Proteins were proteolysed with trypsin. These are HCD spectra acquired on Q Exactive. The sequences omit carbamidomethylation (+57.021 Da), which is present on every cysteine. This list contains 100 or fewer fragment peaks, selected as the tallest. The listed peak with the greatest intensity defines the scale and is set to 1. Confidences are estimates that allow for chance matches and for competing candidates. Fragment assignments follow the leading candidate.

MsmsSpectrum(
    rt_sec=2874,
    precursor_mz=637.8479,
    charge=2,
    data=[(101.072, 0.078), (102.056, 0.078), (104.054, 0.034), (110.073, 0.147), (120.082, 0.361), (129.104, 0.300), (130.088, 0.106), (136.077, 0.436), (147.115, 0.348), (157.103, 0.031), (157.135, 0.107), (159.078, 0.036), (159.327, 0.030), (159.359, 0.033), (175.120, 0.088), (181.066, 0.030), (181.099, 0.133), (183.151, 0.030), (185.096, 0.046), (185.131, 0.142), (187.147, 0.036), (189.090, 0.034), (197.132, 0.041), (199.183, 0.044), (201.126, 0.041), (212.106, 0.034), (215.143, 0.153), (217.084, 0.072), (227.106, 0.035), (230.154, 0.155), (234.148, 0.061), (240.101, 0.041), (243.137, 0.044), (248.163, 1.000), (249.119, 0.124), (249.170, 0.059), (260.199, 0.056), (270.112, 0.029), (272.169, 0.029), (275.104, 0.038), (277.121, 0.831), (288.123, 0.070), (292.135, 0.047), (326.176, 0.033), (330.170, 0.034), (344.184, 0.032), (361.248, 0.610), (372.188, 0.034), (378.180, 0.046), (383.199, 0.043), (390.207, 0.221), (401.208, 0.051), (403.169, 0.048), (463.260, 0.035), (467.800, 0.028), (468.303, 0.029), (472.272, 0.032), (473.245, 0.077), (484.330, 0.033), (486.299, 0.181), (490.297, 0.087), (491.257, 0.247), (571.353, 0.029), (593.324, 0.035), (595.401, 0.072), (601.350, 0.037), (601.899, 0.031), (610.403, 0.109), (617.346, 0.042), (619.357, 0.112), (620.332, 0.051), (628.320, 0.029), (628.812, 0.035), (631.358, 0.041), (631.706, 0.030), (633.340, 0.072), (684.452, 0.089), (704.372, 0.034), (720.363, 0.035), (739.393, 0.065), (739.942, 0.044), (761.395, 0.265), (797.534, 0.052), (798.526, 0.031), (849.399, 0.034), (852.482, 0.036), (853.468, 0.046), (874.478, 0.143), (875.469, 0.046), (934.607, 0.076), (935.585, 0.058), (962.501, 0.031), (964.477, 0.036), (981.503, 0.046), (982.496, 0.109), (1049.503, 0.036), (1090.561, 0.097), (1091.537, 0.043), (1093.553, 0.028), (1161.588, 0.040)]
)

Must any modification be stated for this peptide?
No reportable modification.

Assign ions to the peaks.
y1 +K (147.115), y2 +L (260.199), y4 +PE (486.299), y5 +M (617.346), y6 +S (704.372), y7 +G (761.395), y8 +L (874.478), y10 +SE (1090.561), y11 +A (1161.588), b2 +IA (185.131), b3 +S (272.169), b4 +E (401.208), y1-18 (129.104), y1-17 (130.088), b4-18 (383.199), a2 (157.135), imm. E (102.056), imm. M (104.054)

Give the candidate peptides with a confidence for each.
{"IASELGSMPELK": 0.99}

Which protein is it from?
Leucine--tRNA ligase, cytoplasmic (LARS1, Q9P2J5), residues 972 to 983.